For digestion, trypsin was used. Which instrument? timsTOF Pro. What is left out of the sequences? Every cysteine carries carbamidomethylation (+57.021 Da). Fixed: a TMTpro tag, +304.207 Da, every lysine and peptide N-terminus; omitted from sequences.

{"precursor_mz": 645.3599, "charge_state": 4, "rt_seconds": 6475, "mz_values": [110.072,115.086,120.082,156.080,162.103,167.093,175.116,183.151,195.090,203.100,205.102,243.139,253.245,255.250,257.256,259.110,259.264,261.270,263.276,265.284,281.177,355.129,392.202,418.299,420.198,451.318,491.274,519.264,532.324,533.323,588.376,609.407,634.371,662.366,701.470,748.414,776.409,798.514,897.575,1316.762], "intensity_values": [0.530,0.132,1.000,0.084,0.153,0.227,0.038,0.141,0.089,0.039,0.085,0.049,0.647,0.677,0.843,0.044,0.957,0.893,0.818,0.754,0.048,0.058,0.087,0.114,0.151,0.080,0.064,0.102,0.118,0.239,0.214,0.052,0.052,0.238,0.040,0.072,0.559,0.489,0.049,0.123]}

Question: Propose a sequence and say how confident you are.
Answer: LDENFEPIPQGHVPLHK
Estimated confidence: almost certain

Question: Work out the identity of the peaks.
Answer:
451.318: y1
588.376: y2
798.514: y4
897.575: y5
1316.762: y9
418.299: b1
533.323: b2
662.366: b3
776.409: b4
634.371: a3
748.414: a4
420.198: internal PQGH
519.264: internal PQGHV
110.072: imm H
120.082: imm F

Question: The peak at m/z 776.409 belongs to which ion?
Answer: It is b4 at m/z 776.409: the first 4 residues (LDEN), charge 1+.

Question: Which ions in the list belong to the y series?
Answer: y1, y2, y4, y5 and y9.

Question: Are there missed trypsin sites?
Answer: No missed cleavages.